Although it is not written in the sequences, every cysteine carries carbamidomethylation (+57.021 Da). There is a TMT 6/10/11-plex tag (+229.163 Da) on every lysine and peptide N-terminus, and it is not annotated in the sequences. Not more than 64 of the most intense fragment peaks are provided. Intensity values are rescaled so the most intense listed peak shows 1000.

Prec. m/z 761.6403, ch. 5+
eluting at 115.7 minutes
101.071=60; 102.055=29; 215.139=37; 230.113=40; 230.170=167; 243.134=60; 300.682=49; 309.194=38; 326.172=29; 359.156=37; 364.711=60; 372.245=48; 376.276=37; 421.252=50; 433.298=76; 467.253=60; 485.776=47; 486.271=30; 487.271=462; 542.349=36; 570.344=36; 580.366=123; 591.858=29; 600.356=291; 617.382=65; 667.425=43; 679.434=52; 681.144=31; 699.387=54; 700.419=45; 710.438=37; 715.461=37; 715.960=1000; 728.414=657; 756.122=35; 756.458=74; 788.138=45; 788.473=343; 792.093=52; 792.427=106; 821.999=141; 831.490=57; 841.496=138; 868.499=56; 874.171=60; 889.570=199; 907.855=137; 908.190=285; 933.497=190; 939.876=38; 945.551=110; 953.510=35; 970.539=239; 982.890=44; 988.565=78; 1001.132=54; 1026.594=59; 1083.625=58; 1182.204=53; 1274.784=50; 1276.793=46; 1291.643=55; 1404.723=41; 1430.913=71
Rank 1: AADLQLEITQEPHEKPDPSKPLVFGK (prob. 0.99)
Modifications: only the fixed ones; Precursor mass error: +0.2 ppm; Intensity explained: 85%; Backbone bonds with an ion: 19 of 25; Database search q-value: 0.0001; Protein's organism: Felis catus; Precursor neutral mass: 3803.165 Da; Residues the ladder does not order: A1-A2, E14-K15, P16-D17, P18-K20, P21-L22
Ion assignments: 715.960 is y9 2+; 728.414 is b5; 487.271 is b3; 788.473 is y15 3+; 600.356 is b4; 908.190 is y18 3+ isotope; 970.539 is b7; 889.570 is y6; 933.497 is PHEKPD internal; 230.170 is cleaved tag; 821.999 is y11 2+; 841.496 is b6; 907.855 is y18 3+; 580.366 is y3; 945.551 is y19 3+; 792.427 is b17 3+ isotope; 988.565 is y20 3+; 433.298 is y2; 756.458 is y14 3+ isotope; 1430.913 is y9; 874.171 is y17 3+; 243.134 is LE internal; 101.071 is imm Q; 1083.625 is b8; 831.490 is y16 3+; 699.387 is EKPD internal; 1182.204 is y15 2+; 792.093 is b17 3+; 679.434 is y4; 372.245 is b2; 700.419 is a5; 230.113 is TQ internal; 376.276 is y1; 359.156 is TQE internal; 215.139 is IT internal; 710.438 is y13 3+; 542.349 is PSK internal; 570.344 is KPD internal; 953.510 is b7-NH3; 756.122 is y14 3+; 102.055 is imm E

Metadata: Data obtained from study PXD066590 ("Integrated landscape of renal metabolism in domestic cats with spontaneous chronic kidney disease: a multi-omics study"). Sample source (organism): Felis catus. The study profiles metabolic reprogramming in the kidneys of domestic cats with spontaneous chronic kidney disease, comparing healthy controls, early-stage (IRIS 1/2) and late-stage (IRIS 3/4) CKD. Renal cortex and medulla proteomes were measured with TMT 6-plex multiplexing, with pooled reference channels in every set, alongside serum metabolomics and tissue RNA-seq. Recorded for this sample: material: kidney medulla. Digestion: trypsin. Run on Orbitrap Fusion Lumos.